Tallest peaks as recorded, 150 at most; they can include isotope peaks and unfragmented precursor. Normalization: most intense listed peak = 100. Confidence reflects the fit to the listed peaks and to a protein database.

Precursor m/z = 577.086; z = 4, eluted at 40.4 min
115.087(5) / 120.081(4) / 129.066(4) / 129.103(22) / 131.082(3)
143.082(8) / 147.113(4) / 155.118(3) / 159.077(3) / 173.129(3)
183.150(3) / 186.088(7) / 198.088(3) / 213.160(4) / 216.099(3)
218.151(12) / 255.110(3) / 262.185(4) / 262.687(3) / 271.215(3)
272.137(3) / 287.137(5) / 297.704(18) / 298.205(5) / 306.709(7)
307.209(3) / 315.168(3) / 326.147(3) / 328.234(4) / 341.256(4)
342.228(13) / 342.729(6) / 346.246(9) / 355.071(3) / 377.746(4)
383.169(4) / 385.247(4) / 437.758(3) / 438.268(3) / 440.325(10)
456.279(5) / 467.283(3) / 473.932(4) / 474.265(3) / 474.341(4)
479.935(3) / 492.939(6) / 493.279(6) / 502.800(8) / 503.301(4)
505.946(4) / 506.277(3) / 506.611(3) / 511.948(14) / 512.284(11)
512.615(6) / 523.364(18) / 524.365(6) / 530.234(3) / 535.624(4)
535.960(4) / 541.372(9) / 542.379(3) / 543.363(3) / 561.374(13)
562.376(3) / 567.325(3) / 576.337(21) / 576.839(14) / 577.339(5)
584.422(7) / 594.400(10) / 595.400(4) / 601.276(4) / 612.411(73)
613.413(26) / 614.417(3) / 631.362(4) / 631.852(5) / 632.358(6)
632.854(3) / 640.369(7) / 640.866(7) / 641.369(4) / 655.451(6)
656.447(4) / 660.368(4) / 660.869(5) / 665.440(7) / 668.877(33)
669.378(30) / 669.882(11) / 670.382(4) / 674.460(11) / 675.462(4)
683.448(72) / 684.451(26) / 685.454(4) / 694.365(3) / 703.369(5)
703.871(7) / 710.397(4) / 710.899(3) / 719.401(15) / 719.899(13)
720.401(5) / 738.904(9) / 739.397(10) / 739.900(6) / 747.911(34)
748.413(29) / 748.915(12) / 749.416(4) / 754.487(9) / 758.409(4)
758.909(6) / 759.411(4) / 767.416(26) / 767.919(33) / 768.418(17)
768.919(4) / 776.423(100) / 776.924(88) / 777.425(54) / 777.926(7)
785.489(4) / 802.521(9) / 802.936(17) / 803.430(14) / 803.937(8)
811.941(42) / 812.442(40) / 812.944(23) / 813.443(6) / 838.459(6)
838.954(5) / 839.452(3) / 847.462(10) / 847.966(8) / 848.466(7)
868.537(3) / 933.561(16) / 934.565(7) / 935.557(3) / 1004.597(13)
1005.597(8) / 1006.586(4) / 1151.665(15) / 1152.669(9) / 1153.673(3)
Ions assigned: 147.113 y1 +K | 218.151 y2 +A | 346.246 y3 +K | 474.341 y4 +K | 561.374 y5 +S | 674.460 y6 +L | 802.521 y7 +Q | 933.561 y8 +M | 467.283 y8++ | 1004.597 y9 +A | 502.800 y9++ | 1151.665 y10 +F | 640.369 y11++ +Q | 668.877 y12++ +G | 719.401 y13++ +T | 479.935 y13+++ | 747.911 y14++ +G | 776.423 y15++ +G | 811.941 y16++ +A | 847.462 y17++ +A | 341.256 b3 +KVL | 440.325 b4 +V | 541.372 b5 +T | 612.411 b6 +A | 306.709 b6++ | 683.448 b7 +A | 342.228 b7++ | 754.487 b8 +A | 377.746 b8++ | 868.537 b10 +GG | 129.103 y1-H2O | 328.234 y3-H2O | 543.363 y5-H2O | 785.489 y7-NH3 | 567.325 y10-H2O++ | 631.362 y11-H2O++ | 631.852 y11-NH3++ | 660.368 y12-NH3++ | 710.397 y13-H2O++ | 738.904 y14-H2O++ | 739.397 y14-NH3++ | 767.416 y15-H2O++ | 802.936 y16-H2O++ | 838.459 y17-H2O++ | 523.364 b5-H2O | 262.185 b5-H2O++ | 594.400 b6-H2O | 297.704 b6-H2O++ | 665.440 b7-H2O | 655.451 a7 | 115.087 internal AA-CO | 129.066 internal AG | 131.082 internal GT-CO | 143.082 internal AA | 159.077 internal GT | 186.088 internal GQ | 198.088 internal GGT-H2O | 213.160 internal VL | 216.099 internal GGT | 287.137 internal TGQ | 315.168 internal TAAA | 385.247 internal LVTA | 120.081 imm F | 262.687 b5-H2O++ isotope | 298.205 b6-H2O++ isotope | 307.209 b6++ isotope | 342.729 b7++ isotope | 503.301 y9++ isotope | 524.365 b5-H2O isotope | 542.379 b5 isotope | 562.376 y5 isotope | 595.400 b6-H2O isotope | 613.413 b6 isotope | 614.417 b6 2nd isotope | 632.358 y11-NH3++ isotope | 632.854 y11-NH3++ 2nd isotope | 640.866 y11++ isotope | 641.369 y11++ 2nd isotope | 660.869 y12-NH3++ isotope | 669.378 y12++ isotope | 669.882 y12++ 2nd isotope | 670.382 y12++ 3rd isotope | 675.462 y6 isotope | 684.451 b7 isotope | 685.454 b7 2nd isotope | 710.899 y13-H2O++ isotope | 719.899 y13++ isotope | 720.401 y13++ 2nd isotope | 739.900 y14-NH3++ isotope | 748.413 y14++ isotope | 748.915 y14++ 2nd isotope | 749.416 y14++ 3rd isotope | 767.919 y15-H2O++ isotope | 768.418 y15-H2O++ 2nd isotope | 768.919 y15-H2O++ 3rd isotope | 776.924 y15++ isotope | 777.425 y15++ 2nd isotope | 777.926 y15++ 3rd isotope | 812.442 y16++ isotope | 812.944 y16++ 2nd isotope | 813.443 y16++ 3rd isotope | 838.954 y17-H2O++ isotope | 839.452 y17-H2O++ 2nd isotope | 847.966 y17++ isotope | 848.466 y17++ 2nd isotope | 934.565 y8 isotope | 1005.597 y9 isotope | 1152.669 y10 isotope | 1153.673 y10 2nd isotope
Match: KVLVTAAAGGTGQFAMQLSKKAK (prob. 99%)
Molecular formula: C102H177N29O29S
From protein: Prostaglandin reductase 3 (PTGR3, Q8N4Q0)
Residues: 175-197
Observed mass: 2304.315 Da

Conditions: Organism: Homo sapiens. Cleaved with trypsin. The spectra were recorded with HCD fragmentation.